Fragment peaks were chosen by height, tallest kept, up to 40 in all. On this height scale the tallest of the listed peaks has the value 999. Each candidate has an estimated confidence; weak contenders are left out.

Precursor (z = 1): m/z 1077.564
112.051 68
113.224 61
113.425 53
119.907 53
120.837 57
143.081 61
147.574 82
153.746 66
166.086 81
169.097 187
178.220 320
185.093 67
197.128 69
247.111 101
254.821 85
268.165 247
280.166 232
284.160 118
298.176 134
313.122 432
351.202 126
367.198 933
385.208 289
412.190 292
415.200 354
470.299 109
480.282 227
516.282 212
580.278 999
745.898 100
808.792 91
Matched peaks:
  166.09 y(1)
  185.09 b(2)
  268.17 int(PAV)
  280.17 int(PVT-H2O)
  284.16 b(3)
  298.18 int(PVT)
  313.12 y(2)
  385.21 b(4)
  412.19 y(3)
  415.20 int(PAVM(ox))
  480.28 b(5)-H2O
  516.28 y(5)-CH4SO
  580.28 y(5)
Candidate sequences:
#1 SPVTIPAVM(ox)F [99%]
Chemical formula: C50H80N10O14S
Calculated monoisotopic mass: 1076.5576 Da
Bonds covered: 7 of 9
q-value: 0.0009
From protein: Prostaglandin E2 receptor EP4 subtype (PTGER4, P35408)
Residues: 19-28
Taxon: Homo sapiens

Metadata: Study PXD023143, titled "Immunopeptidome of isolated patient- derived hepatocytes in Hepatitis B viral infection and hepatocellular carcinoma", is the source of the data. Sample: Homo sapiens. The sample: extract: HLA-I bound peptides (immunoprecipitation). Sample preparation did not include digestion with a protease. Instrument: Orbitrap Fusion Lumos; fragmentation: HCD.